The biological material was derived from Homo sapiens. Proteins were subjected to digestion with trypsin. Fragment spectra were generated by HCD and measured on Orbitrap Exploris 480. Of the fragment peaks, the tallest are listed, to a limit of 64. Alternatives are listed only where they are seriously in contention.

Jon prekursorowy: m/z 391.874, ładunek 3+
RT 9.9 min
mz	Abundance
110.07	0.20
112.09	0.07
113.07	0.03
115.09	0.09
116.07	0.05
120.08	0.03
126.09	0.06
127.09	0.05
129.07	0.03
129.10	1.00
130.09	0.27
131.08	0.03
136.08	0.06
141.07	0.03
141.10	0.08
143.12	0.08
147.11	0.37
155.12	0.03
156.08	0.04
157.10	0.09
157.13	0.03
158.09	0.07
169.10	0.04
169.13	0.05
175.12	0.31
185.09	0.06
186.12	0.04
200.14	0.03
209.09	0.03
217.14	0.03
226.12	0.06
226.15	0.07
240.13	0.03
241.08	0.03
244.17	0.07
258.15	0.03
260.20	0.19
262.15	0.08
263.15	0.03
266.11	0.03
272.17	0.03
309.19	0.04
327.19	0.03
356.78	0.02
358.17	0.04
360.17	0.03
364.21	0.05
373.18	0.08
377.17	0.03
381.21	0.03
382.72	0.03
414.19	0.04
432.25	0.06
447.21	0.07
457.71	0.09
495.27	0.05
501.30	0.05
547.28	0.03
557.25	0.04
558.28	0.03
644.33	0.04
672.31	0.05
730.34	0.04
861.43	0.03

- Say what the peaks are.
  y1 +K 147.11
y2 +I 260.20
y4 +GD 432.25
y6++ +GK 309.19
y8 +EN[+0.9840] 861.43
y9++ +K 495.27
b2 +SP 185.09
b3++ +K 157.10
b5 +EN[+0.9840] 557.25
b9++ 457.71
y1-H2O 129.10
y1-NH3 130.09
int. N[+0.9840]GKG 358.17

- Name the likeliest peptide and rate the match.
  SPKEN[+0.9840]GKGDIK (confidence 95%)

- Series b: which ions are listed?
  b2, b3, b5 and b9.

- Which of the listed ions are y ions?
  y1, y2, y4, y6, y8 and y9.

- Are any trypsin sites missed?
  Uncut after K3 and K7; total 2.